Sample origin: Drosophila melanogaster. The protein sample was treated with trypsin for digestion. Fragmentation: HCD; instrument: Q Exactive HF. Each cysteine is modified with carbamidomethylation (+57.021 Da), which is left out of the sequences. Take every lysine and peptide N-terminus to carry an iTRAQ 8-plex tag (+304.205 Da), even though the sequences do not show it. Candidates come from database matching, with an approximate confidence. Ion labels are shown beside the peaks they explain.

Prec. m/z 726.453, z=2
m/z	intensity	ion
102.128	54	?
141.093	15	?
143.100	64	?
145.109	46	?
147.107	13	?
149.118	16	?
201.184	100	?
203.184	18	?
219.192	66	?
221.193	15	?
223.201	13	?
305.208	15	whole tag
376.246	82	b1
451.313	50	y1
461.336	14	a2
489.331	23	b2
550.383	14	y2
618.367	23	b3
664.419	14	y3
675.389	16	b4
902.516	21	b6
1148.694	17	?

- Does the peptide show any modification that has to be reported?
  Nope.

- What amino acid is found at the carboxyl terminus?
  K, that is, lysine.

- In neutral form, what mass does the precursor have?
  1450.891 Da, which is the difference m/z − 1.00728 multiplied by 2.

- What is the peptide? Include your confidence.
  ALEGINVK
P(correct): 99%

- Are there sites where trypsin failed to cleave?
  Missed cleavages: none.

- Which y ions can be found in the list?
  y1, y2 and y3.

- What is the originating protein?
  Large ribosomal subunit protein P1 (RpLP1, P08570), residues 50 to 57.